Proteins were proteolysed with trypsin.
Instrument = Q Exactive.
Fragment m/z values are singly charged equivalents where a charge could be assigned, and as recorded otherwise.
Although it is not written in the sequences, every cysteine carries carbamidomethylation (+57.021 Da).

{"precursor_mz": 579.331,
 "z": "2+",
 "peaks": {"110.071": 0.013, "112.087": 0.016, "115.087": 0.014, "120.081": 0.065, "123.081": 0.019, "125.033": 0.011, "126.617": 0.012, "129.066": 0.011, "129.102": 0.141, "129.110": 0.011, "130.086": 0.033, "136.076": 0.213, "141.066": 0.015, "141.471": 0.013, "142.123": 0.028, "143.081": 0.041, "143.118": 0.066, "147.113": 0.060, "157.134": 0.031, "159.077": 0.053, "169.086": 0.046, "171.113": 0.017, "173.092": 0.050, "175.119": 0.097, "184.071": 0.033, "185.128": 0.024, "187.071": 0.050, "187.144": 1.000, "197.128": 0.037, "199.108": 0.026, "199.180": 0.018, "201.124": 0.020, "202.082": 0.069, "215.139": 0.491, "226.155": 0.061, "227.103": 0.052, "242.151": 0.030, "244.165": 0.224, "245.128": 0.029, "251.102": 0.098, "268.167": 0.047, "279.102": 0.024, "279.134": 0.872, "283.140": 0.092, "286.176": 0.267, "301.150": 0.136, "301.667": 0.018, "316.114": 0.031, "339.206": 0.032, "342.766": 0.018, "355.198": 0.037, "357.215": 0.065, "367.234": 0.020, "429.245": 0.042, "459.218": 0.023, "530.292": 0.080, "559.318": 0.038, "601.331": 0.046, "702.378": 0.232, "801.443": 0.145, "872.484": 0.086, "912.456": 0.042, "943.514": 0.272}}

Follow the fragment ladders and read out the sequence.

Precursor (2+) at m/z 579.331: neutral mass 1156.647 Da.

Reading from the C-terminal end, the y series starts at water plus a proton (19.018):
y1 147.113: +128.095 = K
y2 244.165: +97.052 = P
y4 429.245: +185.080 = a mass that would fit A + N, or G + Q
y5 530.292: +101.047 = T
y6 601.331: +71.039 = A
y7 702.378: +101.047 = T
y8 801.443: +99.065 = V
y9 872.484: +71.041 = A
y10 943.514: +71.030 = A
From the last y ion to the whole peptide (MH+): 214.14 = a mass that would fit L/I + T

b-ion series, N-terminus onward, starting at 1.007 (a proton):
b2 215.139: +214.132 = a mass that would fit L/I + T
b3 286.176: +71.037 = A
b4 357.215: +71.039 = A

That gives {214.132}AAVTAT{185.080}PK; these steps do not settle the rest.

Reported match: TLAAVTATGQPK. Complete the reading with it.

TL accounts for the 214.132 gap (calc. 214.132).
GQ accounts for the 185.080 gap (calc. 185.080).
Calculated mass 1156.645 Da; observed 1156.647 Da.

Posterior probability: 99%
What each peak is: 115.087 internal AA-CO | 129.102 y1-H2O | 130.086 y1-NH3 | 141.066 internal TG-H2O | 143.081 internal AA | 143.118 internal AV-CO | 147.113 y1 | 157.134 internal LA-CO | 159.077 internal TG | 171.113 internal AV | 173.092 internal TA | 185.128 internal LA | 187.144 a2 | 197.128 b2-H2O | 201.124 internal VT | 215.139 b2 | 226.155 y2-H2O | 242.151 internal AAV | 244.165 y2 | 268.167 b3-H2O | 283.140 internal GQP | 286.176 b3 | 339.206 b4-H2O | 355.198 y3-NH3 | 357.215 b4 | 429.245 y4 | 530.292 y5 | 601.331 y6 | 702.378 y7 | 801.443 y8 | 872.484 y9 | 943.514 y10